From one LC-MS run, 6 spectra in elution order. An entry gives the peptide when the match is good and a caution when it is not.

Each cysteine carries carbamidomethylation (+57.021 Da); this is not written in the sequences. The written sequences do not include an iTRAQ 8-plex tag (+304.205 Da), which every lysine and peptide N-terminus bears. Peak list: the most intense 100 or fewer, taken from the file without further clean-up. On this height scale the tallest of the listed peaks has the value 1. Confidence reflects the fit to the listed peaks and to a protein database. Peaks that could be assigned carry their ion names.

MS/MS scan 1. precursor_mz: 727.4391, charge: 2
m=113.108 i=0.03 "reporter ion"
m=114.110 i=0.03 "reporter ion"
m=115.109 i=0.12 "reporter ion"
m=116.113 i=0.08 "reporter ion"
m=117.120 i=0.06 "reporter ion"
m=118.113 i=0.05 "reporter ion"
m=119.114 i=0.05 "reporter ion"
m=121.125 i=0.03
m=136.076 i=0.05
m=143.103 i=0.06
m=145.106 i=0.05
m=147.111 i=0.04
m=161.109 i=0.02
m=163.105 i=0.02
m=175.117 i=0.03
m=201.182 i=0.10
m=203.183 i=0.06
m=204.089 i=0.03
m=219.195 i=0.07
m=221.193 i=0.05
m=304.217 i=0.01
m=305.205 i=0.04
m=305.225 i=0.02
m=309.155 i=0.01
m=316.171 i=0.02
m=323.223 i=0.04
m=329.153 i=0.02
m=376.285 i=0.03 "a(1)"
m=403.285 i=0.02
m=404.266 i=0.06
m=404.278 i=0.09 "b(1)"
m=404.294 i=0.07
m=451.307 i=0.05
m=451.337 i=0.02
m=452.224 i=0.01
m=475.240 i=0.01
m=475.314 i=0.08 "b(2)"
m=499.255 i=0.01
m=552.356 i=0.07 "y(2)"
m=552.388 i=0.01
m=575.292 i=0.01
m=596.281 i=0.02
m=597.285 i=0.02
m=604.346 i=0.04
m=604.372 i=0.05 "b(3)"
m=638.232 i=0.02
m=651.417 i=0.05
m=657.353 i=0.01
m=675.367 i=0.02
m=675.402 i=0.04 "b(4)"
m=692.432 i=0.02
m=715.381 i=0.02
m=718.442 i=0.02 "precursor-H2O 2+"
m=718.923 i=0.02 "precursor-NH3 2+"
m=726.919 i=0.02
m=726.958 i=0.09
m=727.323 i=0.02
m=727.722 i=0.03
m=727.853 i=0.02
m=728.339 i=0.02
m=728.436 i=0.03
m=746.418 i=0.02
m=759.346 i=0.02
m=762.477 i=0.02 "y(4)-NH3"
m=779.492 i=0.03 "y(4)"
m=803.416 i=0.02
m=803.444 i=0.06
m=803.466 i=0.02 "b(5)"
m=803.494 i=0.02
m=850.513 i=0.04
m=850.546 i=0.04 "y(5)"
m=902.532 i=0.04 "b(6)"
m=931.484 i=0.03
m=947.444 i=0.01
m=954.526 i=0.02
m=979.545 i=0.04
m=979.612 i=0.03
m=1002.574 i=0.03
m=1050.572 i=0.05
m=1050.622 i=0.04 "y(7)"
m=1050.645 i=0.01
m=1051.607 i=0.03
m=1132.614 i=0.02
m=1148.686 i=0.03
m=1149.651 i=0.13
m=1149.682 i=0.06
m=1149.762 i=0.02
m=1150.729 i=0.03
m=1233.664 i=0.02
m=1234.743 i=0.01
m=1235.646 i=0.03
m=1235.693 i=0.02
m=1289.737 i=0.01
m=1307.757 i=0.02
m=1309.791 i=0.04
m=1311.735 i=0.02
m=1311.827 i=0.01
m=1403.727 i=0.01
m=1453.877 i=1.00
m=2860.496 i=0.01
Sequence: VAEAQVTK (prob. 0.70)
Neutral mass: 1452.864 Da

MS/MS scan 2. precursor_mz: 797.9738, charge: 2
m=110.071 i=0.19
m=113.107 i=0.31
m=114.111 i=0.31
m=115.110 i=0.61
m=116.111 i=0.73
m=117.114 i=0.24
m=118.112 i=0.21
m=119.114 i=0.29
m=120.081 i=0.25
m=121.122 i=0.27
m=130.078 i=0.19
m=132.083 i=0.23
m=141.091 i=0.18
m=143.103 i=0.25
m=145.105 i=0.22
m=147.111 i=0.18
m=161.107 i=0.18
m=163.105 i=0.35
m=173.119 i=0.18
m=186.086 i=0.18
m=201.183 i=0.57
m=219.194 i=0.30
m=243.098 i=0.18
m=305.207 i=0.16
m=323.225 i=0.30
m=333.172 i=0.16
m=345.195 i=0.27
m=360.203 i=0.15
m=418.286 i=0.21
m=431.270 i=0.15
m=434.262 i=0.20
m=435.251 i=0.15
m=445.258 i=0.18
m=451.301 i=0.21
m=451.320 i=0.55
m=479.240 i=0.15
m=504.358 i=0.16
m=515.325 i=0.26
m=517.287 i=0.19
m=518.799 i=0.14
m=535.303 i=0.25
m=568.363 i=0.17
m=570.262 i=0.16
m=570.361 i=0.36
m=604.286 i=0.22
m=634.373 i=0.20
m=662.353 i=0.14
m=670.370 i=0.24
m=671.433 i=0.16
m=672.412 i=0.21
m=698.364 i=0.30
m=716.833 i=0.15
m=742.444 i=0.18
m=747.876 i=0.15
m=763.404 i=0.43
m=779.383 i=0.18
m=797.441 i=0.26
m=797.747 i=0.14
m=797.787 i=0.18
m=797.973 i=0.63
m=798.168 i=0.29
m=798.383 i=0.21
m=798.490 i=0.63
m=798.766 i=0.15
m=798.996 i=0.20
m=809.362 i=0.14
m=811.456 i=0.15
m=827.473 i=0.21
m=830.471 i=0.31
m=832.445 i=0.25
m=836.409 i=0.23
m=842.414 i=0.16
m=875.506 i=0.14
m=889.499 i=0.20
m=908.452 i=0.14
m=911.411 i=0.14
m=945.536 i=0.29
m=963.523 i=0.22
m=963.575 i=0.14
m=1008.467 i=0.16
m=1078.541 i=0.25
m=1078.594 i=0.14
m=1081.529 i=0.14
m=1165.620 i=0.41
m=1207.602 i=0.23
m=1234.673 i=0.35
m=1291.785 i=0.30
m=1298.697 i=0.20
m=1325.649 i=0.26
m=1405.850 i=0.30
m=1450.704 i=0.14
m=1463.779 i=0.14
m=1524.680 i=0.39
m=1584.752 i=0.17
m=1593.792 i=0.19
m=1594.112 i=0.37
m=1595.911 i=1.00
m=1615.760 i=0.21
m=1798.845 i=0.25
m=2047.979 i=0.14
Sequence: no peptide assigned
Neutral mass: 1593.933 Da

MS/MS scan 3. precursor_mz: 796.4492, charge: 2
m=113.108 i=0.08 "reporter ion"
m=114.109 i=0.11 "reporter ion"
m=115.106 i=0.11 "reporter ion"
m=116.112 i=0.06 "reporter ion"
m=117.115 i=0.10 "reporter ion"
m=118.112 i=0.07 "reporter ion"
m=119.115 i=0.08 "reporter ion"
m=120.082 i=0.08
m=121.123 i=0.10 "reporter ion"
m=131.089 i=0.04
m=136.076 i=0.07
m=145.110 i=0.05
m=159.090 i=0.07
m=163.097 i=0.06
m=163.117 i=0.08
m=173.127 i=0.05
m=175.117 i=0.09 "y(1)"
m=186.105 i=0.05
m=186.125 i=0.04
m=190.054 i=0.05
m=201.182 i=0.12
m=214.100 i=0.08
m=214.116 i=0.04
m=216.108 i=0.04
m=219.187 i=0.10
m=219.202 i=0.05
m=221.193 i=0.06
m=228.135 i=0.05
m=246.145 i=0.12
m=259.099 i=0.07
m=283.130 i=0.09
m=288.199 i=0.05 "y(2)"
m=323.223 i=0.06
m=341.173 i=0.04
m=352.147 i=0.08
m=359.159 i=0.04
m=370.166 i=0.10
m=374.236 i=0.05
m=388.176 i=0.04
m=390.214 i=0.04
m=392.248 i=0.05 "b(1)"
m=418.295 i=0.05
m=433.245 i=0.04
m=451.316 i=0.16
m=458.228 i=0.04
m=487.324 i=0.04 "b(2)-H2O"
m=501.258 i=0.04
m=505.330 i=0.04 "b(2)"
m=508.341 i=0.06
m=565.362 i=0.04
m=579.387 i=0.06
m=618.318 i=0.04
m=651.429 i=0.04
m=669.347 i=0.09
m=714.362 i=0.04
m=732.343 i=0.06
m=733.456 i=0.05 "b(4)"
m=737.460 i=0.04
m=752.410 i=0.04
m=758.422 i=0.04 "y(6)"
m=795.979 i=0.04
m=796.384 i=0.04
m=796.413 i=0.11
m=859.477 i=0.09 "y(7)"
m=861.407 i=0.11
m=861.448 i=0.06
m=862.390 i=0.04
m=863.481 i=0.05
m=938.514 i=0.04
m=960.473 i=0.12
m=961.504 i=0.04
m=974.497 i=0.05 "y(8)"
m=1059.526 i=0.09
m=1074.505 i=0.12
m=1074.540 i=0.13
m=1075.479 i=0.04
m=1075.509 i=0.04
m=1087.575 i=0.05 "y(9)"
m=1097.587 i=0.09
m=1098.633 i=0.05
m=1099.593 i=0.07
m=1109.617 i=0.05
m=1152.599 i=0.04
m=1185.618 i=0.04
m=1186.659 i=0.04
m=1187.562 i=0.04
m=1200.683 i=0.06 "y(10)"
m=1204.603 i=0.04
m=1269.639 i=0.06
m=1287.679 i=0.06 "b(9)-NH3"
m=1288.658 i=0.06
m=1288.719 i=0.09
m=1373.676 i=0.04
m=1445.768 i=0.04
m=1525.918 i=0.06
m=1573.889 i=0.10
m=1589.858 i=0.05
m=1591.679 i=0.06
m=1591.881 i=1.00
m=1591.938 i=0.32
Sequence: SLLDTLNENLR (prob. 0.45); alternatively SLLDTLNENIR (prob. 0.45)
Neutral mass: 1590.884 Da

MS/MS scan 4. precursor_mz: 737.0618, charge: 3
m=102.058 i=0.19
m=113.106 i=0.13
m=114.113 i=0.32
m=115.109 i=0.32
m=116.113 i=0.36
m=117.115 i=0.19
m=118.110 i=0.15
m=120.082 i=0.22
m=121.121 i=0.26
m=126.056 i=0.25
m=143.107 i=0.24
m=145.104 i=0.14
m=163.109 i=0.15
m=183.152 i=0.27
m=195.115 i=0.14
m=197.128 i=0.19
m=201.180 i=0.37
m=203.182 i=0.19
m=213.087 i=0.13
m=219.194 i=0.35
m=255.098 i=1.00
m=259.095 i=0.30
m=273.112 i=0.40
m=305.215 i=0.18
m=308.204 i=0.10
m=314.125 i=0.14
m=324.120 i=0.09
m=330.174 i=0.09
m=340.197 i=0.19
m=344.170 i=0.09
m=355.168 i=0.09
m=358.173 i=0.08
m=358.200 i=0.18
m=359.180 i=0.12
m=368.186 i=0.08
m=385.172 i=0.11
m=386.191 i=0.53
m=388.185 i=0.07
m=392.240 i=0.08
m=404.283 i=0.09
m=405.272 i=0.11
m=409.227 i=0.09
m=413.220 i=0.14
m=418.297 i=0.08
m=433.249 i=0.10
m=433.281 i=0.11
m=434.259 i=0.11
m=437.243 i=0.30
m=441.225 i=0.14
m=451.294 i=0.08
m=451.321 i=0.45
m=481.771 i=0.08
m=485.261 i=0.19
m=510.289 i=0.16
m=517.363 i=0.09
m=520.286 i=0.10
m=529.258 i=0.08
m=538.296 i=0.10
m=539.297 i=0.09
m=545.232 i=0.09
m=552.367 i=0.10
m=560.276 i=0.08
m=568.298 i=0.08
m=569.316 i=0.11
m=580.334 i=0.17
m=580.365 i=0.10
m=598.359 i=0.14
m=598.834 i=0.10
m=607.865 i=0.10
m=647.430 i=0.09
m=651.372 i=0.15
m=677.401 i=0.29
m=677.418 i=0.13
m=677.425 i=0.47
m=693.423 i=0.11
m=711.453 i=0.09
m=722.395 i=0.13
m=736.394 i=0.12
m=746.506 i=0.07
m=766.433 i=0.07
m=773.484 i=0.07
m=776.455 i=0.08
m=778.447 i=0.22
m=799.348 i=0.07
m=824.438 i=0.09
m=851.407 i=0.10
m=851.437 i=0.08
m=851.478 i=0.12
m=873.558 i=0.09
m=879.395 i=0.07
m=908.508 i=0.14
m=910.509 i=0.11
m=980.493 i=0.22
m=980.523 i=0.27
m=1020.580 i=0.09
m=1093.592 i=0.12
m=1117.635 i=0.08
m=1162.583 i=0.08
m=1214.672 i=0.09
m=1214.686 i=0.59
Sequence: unknown
Neutral mass: 2208.164 Da

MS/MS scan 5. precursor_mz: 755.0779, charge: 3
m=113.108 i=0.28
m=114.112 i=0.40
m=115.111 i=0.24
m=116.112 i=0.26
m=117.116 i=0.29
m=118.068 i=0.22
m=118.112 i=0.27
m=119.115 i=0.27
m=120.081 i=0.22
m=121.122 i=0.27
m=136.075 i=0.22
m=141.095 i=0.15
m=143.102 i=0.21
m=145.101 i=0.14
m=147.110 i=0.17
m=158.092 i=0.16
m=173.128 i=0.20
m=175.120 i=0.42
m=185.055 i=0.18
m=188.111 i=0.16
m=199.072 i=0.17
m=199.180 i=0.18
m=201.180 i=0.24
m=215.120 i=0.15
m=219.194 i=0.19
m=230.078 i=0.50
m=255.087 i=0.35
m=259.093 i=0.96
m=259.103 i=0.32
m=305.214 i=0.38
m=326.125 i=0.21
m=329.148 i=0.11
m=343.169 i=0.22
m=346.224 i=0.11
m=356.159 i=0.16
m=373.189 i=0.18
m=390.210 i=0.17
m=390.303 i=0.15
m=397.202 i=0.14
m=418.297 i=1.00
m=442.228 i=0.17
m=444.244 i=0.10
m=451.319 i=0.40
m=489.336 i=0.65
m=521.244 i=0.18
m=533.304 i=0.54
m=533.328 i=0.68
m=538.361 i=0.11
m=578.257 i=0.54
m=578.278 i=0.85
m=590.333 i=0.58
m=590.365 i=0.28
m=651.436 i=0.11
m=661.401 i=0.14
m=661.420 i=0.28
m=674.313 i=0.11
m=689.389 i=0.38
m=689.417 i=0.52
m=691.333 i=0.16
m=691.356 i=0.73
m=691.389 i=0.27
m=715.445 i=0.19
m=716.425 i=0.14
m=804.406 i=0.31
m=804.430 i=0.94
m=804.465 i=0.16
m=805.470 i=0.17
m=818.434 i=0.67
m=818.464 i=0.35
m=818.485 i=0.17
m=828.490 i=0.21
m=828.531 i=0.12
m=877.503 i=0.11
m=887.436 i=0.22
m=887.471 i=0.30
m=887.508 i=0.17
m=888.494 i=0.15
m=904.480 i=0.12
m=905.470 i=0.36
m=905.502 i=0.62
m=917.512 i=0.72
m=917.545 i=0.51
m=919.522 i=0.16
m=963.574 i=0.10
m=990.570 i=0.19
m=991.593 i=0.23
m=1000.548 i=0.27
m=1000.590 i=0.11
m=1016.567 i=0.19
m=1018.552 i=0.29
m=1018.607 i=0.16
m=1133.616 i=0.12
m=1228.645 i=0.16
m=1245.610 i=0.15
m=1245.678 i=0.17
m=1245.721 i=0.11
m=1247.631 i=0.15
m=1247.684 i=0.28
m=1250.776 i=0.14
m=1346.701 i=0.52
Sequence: unidentified
Neutral mass: 2262.212 Da

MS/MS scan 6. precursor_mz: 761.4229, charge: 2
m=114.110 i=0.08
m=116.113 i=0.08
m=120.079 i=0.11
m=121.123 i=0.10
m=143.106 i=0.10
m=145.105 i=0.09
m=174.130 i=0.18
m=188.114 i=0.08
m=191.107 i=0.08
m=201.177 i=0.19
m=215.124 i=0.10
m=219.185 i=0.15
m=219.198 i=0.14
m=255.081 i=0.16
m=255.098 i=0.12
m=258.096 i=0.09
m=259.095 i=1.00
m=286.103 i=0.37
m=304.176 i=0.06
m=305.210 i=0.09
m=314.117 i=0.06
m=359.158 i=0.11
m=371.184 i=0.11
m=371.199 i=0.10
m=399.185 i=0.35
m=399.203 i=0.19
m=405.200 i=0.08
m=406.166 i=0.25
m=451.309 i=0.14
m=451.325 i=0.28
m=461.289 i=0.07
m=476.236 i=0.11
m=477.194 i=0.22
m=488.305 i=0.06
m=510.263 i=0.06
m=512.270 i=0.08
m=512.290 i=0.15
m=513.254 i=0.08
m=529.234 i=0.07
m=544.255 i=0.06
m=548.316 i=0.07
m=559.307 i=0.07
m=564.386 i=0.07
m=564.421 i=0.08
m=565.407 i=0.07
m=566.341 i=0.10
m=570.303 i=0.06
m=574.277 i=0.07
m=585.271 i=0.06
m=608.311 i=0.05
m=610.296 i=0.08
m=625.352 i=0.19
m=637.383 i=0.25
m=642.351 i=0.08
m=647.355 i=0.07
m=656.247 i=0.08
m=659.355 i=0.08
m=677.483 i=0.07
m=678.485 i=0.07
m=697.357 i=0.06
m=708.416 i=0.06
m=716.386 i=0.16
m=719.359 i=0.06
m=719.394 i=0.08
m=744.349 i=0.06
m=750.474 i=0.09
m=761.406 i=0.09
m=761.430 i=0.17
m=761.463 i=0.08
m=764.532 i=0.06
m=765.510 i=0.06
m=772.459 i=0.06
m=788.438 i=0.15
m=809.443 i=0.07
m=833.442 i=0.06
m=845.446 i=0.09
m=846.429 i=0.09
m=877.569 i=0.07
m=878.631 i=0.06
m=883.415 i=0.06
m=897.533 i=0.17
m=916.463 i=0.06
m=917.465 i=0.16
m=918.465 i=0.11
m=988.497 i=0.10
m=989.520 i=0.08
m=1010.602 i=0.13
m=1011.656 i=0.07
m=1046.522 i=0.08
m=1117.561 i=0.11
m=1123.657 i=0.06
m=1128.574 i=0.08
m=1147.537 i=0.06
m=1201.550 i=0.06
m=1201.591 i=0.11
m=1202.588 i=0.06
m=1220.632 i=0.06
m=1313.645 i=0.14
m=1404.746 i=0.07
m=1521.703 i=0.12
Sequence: none found
Neutral mass: 1520.831 Da

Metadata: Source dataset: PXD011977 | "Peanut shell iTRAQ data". Biological source: Arachis hypogaea. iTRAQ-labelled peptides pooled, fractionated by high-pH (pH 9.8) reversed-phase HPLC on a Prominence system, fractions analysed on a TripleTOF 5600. Experimental condition: run type: fraction series; material: shell; extract: high-pH reversed-phase peptide fraction; itraq channels: mixed treatment conditions. Digestion of the proteins employed trypsin. The spectra were recorded on TripleTOF 5600.